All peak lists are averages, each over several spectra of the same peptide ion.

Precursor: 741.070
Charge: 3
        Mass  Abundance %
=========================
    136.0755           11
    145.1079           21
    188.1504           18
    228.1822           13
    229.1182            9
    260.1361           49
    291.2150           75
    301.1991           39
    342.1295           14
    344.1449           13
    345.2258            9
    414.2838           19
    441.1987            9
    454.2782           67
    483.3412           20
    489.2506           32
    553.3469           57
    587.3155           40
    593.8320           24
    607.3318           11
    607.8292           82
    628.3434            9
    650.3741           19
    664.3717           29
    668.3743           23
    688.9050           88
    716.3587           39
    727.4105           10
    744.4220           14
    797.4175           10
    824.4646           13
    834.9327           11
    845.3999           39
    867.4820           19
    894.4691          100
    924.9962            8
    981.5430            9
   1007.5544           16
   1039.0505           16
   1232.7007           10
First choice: [+144.1021]-DLDVEEPK[+144.1021]LPEDVYK[+144.1021]
Confidence: near certain
Molecular formula: C92[13C]9H161N20[15N]3O32 | Theoretical neutral mass: 2220.1891 Da | Intensity explained: 81%
Explained peaks: 291.22: y1 +K[+144.1021] | 454.28: y2 +Y | 553.35: y3 +V | 668.37: y4 +D | 797.42: y5 +E | 894.47: y6 +P | 1007.55: y7 +L | 688.91: y9++ +PK[+144.1021] | 867.48: y12++ +VEE | 925.00: y13++ +D | 981.54: y14++ +L | 260.14: b1 +[+144.1021]-D | 587.32: b4 +LDV | 716.36: b5 +E | 845.40: b6 +E | 607.83: b8++ +PK[+144.1021] | 664.37: b9++ +L | 834.93: b12++ +PED | 744.42: y10-H2O++ | 345.23: a2 | 229.12: internal LD | 342.13: internal PED | 344.14: internal DVE | 441.20: internal PEDV | 483.34: internal PK[+144.1021]L | 628.34: internal EEPK[+144.1021] | 824.46: internal PK[+144.1021]LPED | 136.08: imm. Y | 145.11: intact tag

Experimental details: Source organism: Plasmodium falciparum. Tandem mass spectra were obtained by HCD.